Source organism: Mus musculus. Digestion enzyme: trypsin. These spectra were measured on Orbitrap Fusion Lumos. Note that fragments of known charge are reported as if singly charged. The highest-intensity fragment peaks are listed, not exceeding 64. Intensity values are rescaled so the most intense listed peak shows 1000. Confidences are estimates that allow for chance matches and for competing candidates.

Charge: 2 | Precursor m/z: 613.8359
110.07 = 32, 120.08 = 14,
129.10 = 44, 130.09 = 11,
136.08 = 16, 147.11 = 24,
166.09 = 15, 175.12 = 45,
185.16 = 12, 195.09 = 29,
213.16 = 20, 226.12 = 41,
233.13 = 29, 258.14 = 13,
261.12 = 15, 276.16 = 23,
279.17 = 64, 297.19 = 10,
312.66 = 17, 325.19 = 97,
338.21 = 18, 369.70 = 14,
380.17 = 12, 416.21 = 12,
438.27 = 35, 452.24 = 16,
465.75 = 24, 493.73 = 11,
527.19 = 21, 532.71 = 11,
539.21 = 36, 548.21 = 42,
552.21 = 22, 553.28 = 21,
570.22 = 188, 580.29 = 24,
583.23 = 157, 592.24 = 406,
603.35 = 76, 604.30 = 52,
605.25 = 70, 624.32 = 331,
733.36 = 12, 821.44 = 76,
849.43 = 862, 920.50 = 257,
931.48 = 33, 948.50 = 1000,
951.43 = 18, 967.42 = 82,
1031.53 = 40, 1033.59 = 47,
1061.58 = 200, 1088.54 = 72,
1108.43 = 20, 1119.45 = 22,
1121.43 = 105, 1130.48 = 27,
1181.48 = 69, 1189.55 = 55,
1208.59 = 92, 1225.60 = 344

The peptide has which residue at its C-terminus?
Phenylalanine (F).

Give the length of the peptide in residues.
The peptide has 11 residues.

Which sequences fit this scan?
RASHTAPQVLF
ID confidence: 99%

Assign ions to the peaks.
110.07 = Imm-H | 120.08 = Imm-F | 166.09 = y1 | 185.16 = internal VL-CO | 213.16 = internal VL | 226.12 = internal PQ | 279.17 = y2 | 312.66 = b6++ | 325.19 = internal PQV | 416.21 = b8-H2O++ | 438.27 = internal PQVL | 452.24 = b4 | 465.75 = b9-H2O++ | 553.28 = b5 | 603.35 = y5 | 624.32 = b6 | 821.44 = a8 | 849.43 = b8 | 920.50 = a9 | 931.48 = b9-NH3 | 948.50 = b9 | 1033.59 = a10 | 1061.58 = b10

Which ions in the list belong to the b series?
b4, b5, b6, b8, b9 and b10.

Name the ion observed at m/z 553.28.
Peak m/z 553.28 -> b5: the first 5 residues (RASHT), charge 1+.

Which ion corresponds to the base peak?
m/z 948.50, ion b9, the first 9 residues (RASHTAPQV), charge 1+.

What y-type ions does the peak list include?
y1, y2 and y5.